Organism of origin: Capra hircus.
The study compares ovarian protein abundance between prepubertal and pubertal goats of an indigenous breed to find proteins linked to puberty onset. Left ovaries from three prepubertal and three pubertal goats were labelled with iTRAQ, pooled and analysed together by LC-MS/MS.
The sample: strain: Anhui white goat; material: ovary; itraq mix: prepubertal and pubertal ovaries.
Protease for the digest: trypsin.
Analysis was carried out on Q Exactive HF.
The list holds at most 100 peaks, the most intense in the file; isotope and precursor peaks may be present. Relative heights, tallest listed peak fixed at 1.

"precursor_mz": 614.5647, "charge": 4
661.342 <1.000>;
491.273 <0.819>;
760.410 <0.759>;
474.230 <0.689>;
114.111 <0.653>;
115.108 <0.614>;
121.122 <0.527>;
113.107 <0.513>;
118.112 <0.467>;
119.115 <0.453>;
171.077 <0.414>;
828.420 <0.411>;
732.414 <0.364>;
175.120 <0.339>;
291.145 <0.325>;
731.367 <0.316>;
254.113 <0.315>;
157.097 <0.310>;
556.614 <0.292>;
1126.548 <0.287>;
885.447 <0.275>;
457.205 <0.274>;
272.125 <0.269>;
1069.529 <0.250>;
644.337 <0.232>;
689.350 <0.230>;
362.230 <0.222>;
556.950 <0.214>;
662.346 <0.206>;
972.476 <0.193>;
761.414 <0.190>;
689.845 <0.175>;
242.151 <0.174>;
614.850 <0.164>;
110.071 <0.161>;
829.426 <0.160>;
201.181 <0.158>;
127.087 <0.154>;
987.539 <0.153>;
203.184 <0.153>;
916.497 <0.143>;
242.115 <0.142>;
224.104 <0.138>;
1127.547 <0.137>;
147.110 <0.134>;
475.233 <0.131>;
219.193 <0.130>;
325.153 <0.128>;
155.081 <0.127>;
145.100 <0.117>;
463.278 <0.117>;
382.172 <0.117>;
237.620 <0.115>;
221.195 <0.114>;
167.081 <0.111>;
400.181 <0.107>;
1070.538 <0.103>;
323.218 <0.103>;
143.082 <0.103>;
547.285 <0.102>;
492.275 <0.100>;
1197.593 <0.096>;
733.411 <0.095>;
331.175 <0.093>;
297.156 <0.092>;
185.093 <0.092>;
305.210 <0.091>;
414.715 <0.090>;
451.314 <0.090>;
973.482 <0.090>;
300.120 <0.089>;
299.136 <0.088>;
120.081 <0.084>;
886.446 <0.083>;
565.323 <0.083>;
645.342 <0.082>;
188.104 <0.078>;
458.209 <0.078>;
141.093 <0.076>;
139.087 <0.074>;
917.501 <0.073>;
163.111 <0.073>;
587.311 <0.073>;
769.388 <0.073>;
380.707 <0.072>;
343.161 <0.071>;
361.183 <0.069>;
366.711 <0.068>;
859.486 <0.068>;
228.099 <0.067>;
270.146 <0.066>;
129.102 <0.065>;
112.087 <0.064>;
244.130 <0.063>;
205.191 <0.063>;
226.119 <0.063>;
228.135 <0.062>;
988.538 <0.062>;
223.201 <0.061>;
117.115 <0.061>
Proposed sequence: [+304.2054]-GEP[+15.9949]GVVGAP[+15.9949]GTAGPSGPSGLP[+15.9949]GER
Estimated confidence: fair, 75%
Observed mass: 2454.230 Da
Assignments: 661.342 -> b4; 491.273 -> b2; 760.410 -> b5; 474.230 -> y4; 114.111 -> tag reporter; 115.108 -> tag reporter; 121.122 -> tag reporter; 113.107 -> tag reporter; 118.112 -> tag reporter; 119.115 -> tag reporter; 171.077 -> int P[+15.9949]G; 828.420 -> y8; 732.414 -> a5; 175.120 -> y1; 731.367 -> y7; 254.113 -> int P[+15.9949]GT-H2O; 157.097 -> int GV; 1126.548 -> y12; 885.447 -> y9; 457.205 -> y4-NH3; 272.125 -> int P[+15.9949]GT; 1069.529 -> y11; 644.337 -> y6; 362.230 -> b1; 662.346 -> b4 isotope; 972.476 -> y10; 761.414 -> b5 isotope; 829.426 -> y8 isotope; 127.087 -> int GP-CO; 987.539 -> b8; 916.497 -> b7; 242.115 -> int GAP[+15.9949]; 1127.547 -> y12 isotope; 475.233 -> y4 isotope; 155.081 -> int GP; 463.278 -> a2; 237.620 -> y4++; 400.181 -> int P[+15.9949]GTAG; 1070.538 -> y11 isotope; 143.082 -> int P[+15.9949]G-CO; 492.275 -> b2 isotope; 1197.593 -> y13; 733.411 -> a5 isotope; 185.093 -> int AP[+15.9949]; 305.210 -> cleaved tag; 414.715 -> y8++; 973.482 -> y10 isotope; 300.120 -> int EP[+15.9949]G; 299.136 -> int GAP[+15.9949]G; 886.446 -> y9 isotope; 645.342 -> y6 isotope; 458.209 -> y4-NH3 isotope; 917.501 -> b7 isotope; 587.311 -> y5; 343.161 -> int AP[+15.9949]GT; 361.183 -> y3; 859.486 -> b6; 270.146 -> int P[+15.9949]GV; 129.102 -> int GV-CO; 112.087 -> imm(R-NH3); 226.119 -> int AGP; 228.135 -> int VGA; 988.538 -> b8 isotope; 117.115 -> tag reporter